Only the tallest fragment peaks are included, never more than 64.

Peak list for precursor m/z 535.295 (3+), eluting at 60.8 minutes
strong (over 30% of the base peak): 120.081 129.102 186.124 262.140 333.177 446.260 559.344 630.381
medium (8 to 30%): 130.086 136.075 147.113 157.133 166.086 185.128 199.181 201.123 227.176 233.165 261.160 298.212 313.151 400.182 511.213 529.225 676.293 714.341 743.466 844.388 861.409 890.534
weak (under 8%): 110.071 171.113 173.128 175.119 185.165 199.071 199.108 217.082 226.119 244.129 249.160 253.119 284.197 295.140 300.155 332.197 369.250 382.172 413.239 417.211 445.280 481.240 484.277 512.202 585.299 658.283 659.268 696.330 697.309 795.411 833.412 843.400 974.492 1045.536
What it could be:
  GKPTNSEFIALIADK, probability 99%
Formula: C72H118N18O23
Calculated mass: 1602.8617 Da
Intensity explained: 88%
Bonds covered: 10 of 14
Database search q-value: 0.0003
Measured neutral mass: 1602.863 Da
Residues whose order the peaks leave open: G1-K2, P3-S6
Interpreted peaks: 147.11 [y1], 262.14 [y2], 333.18 [y3], 446.26 [y4], 559.34 [y5], 630.38 [y6], 743.47 [y7], 890.53 [y8], 186.12 [b2], 585.30 [b6], 714.34 [b7], 861.41 [b8], 974.49 [b9], 1045.54 [b10], 129.10 [y1-H2O], 130.09 [y1-NH3], 244.13 [y2-H2O], 481.24 [b5-NH3], 696.33 [b7-H2O], 697.31 [b7-NH3], 843.40 [b8-H2O], 844.39 [b8-NH3], 833.41 [a8], 157.13 [int(IA-CO)], 171.11 [int(PT-CO)], 185.13 [int(IA)], 199.07 [int(SE-H2O)], 199.11 [int(PT)], 199.18 [int(LI-CO)], 217.08 [int(SE)], 227.18 [int(LI)], 233.17 [int(FI-CO)], 261.16 [int(FI)], 295.14 [int(PTN-H2O)], 298.21 [int(IAL)], 300.16 [int(IAD)], 313.15 [int(PTN)], 332.20 [int(FIA)], 369.25 [int(ALIA)], 400.18 [int(PTNS)], 413.24 [int(LIAD)], 445.28 [int(FIAL)], 529.23 [int(PTNSE)], 676.29 [int(PTNSEF)], 120.08 [immonium F]

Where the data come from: Enzyme: trypsin. Acquisition: HCD on Orbitrap Exploris 480.